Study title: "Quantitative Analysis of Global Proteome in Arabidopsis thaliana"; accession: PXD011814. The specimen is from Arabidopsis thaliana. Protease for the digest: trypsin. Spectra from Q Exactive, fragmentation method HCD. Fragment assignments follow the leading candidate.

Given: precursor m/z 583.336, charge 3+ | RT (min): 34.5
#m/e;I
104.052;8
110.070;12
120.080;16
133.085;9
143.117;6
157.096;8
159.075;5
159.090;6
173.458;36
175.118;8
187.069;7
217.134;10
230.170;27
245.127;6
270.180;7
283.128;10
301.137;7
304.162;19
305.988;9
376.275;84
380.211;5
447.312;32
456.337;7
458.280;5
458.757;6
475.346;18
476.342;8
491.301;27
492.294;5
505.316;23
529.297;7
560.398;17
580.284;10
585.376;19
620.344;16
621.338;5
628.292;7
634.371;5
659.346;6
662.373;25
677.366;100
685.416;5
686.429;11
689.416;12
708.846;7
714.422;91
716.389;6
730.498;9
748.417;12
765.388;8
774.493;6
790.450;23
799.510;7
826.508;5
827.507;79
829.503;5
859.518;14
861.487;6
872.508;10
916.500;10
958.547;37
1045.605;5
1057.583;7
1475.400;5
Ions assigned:
* 677.366 = y4
* 714.422 = b4
* 376.275 = y1
* 827.507 = b5
* 958.547 = b6
* 230.170 = intact tag
* 491.301 = y2
* 790.450 = y5
* 585.376 = b3
* 620.344 = y3
* 686.429 = a4
* 104.052 = M immonium
* 456.337 = b2
* 799.510 = a5
Best hit: [+229.1629]-LIEEIMIGEDK[+229.1629]
Conf.: near certain
Formula: C72[13C]8H136N14[15N]2O24S | Calculated monoisotopic mass: 1746.9843 Da | Explained intensity: 52% | Bond coverage: 9 of 10 | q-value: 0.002 | Source protein: T-complex protein 1 subunit beta (CCT2, Q940P8) | Residues: 343-353 | Neutral mass: 1746.986 Da